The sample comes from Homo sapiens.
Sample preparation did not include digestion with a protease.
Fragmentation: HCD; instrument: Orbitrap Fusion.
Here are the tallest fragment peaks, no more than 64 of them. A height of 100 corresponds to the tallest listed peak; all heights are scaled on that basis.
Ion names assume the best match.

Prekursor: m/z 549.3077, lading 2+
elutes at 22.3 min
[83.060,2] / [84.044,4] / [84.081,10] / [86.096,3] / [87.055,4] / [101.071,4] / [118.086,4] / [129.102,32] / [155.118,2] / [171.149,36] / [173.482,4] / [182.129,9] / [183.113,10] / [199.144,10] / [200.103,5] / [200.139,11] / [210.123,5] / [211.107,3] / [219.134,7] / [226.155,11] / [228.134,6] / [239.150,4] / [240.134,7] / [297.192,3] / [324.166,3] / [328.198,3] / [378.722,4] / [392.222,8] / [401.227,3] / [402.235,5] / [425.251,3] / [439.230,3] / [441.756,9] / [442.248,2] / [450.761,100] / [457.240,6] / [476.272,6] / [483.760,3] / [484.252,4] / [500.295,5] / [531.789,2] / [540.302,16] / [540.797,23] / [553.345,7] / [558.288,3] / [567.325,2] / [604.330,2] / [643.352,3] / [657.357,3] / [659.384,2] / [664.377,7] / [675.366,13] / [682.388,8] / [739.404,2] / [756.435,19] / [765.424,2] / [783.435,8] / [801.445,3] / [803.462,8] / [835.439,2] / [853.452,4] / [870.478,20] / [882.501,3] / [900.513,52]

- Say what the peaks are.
  y5+ 659.384
y6+ +P 756.435
y6++ 378.722
y7+ +N 870.478
b2+ +QV 228.134
b4+ +NP 439.230
b8++ 483.760
y6-NH3+ 739.404
y7-NH3+ 853.452
y8-H2O++ 476.272
b2-H2O+ 210.123
b2-NH3+ 211.107
b3-H2O+ 324.166
b7-NH3+ 835.439
a1+ 101.071
a2+ 200.139
prec-H2O++ 540.302
prec-NH3++ 540.797
immonium E-H2O 84.044
immonium K-NH3 84.081
immonium L/I 86.096
immonium N 87.055

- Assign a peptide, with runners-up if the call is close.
  - QVNPERKNL: high, 99%

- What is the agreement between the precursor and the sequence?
  Calc. m/z 549.3067, error +1.8 ppm.

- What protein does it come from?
  T-complex protein 1 subunit alpha (TCP1, P17987), residues 475 to 483.

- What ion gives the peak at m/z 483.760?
  The ion observed at m/z 483.760 is b8++. It represents the first 8 residues (QVNPERKN), charge 2+.